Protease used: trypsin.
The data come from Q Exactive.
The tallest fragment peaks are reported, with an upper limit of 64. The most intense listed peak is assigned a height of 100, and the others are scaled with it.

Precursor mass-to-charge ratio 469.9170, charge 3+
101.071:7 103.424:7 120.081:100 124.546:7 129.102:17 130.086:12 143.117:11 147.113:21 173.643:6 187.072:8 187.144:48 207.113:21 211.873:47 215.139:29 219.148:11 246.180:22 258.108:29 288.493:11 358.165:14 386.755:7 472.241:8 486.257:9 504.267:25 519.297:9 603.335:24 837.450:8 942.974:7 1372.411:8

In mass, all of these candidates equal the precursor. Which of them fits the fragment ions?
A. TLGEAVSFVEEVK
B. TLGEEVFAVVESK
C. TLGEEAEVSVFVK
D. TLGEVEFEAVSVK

A, namely TLGEAVSFVEEVK.

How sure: 0.99
Matched peaks:
| m/z | ion |
|---|---|
| 147.113 | y1 |
| 246.180 | y2 |
| 504.267 | y4 |
| 603.335 | y5 |
| 215.139 | b2 |
| 472.241 | b5 |
| 129.102 | y1-H2O |
| 130.086 | y1-NH3 |
| 486.257 | y4-H2O |
| 187.144 | a2 |
| 187.072 | int(GE) |
| 258.108 | int(GEA) |
| 120.081 | imm. F |